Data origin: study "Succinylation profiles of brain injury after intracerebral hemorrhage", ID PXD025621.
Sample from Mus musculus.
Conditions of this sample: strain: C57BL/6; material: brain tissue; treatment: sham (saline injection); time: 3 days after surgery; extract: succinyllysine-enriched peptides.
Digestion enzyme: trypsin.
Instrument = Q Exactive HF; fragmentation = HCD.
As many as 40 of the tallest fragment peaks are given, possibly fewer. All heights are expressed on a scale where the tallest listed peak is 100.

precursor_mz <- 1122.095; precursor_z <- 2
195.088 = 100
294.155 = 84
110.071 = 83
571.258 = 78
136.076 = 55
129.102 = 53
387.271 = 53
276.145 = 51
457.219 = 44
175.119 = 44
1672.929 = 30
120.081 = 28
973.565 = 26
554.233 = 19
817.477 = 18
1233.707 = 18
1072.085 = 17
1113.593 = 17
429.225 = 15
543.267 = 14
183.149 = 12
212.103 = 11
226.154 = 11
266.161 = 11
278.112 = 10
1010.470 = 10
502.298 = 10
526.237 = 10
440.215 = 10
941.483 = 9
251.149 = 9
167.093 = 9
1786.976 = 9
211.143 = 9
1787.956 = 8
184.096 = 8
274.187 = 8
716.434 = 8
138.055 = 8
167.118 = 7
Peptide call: HGVYNPNK[Succinyl]IFGVTTLDIVR 0.99
PTMs: succinylation on K8; Matched intensity: 83%; Cleavages seen: 12 of 18; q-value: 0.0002; Protein match: Malate dehydrogenase, mitochondrial (Mdh2, P08249); Organism: Mus musculus; Neutral mass: 2242.175 Da; Order taken from the database: H1-G2, P6-K8, I9-F10, G11-V12, T14-L15
Peak labels:
195.088 → b2
294.155 → b3
110.071 → Imm-H
571.258 → b5
136.076 → Imm-Y
387.271 → y3
276.145 → b3-H2O
457.219 → b4
175.119 → y1
1672.929 → y14
120.081 → Imm-F
973.565 → y9
554.233 → b5-NH3
817.477 → y7
1233.707 → y11
429.225 → a4
543.267 → a5
212.103 → int. NP
266.161 → a3
278.112 → int. YN
1010.470 → b8
502.298 → y4
440.215 → int. PNK[Succinyl]
167.093 → a2
1786.976 → y15
274.187 → y2
716.434 → y6